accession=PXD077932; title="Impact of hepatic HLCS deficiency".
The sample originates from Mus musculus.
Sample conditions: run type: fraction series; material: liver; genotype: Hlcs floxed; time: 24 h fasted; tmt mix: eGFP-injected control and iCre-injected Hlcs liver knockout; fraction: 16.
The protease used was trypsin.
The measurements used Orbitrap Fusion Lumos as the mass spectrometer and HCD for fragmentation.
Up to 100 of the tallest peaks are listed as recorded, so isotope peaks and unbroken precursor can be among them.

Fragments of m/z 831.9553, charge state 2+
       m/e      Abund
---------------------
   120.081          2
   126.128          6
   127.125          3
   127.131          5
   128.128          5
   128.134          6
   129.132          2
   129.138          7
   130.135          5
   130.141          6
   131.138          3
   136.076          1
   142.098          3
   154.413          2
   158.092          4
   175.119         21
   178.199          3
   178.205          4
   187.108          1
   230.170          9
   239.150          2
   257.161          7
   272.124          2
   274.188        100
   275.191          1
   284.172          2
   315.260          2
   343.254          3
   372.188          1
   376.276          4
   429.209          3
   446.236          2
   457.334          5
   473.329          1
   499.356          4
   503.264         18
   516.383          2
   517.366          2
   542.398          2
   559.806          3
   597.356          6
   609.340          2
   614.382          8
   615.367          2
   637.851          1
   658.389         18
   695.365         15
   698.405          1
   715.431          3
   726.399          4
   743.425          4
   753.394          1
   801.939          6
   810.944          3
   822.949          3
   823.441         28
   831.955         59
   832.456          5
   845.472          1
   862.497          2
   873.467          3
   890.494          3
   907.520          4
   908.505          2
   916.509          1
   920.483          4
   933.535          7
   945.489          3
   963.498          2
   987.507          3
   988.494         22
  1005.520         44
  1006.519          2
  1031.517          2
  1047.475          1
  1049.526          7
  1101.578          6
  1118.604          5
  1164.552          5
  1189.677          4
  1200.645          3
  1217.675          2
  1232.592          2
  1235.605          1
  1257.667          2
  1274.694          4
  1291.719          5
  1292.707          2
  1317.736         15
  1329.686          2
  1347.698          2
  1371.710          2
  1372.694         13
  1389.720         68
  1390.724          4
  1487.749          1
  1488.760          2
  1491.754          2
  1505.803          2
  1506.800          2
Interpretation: (+229.16)-LRDEFDIVGDVR
Estimated probability: 99%
Mods: a TMT 6/10/11-plex tag on the N-terminus
Elemental formula: C70[13C]4H120N19[15N]O23
Monoisotopic mass: 1661.8940 Da
Bonds covered: 11 of 11
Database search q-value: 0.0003
Protein: Alanine--glyoxylate aminotransferase 2, mitochondrial (Agxt2, Q3UEG6)
Organism: Mus musculus
Explained peaks: imm(F) 120.081, tag reporter 126.128, tag reporter 127.125, tag reporter 127.131, tag reporter 128.128, tag reporter 128.134, tag reporter 129.132, tag reporter 129.138, tag reporter 130.135, tag reporter 130.141, tag reporter 131.138, y1-NH3 158.092, y1 175.119, cleaved tag 230.170, y2-NH3 257.161, int. VGD 272.124, y2 274.188, y2 M+1 275.191, a1 315.260, b1 343.254, y3-NH3 372.188, y4-NH3 429.209, y4 446.236, b2 499.356, b6^2+ 503.264, b7^2+ 559.806, b3-NH3 597.356, b8^2+ 609.340, b3 614.382, b9^2+ 637.851, y6 658.389, b10^2+ 695.365, a4 715.431, b4-NH3 726.399, b4 743.425, precursor-H2O^2+ 822.949, precursor-NH3^2+ 823.441, precursor^2+ 831.955, precursor^2+ M+1 832.456, a5 862.497, b5-NH3 873.467, b5 890.494, y8 920.483, b6-H2O 987.507, b6-NH3 988.494, b6 1005.520, b6 M+1 1006.519, y9-H2O 1031.517, y9 1049.526, b7-NH3 1101.578, b7 1118.604, y10 1164.552, a8 1189.677, b8-NH3 1200.645, b8 1217.675, b9-NH3 1257.667, b9 1274.694, b10-H2O 1371.710, b10-NH3 1372.694, b10 1389.720, b10 M+1 1390.724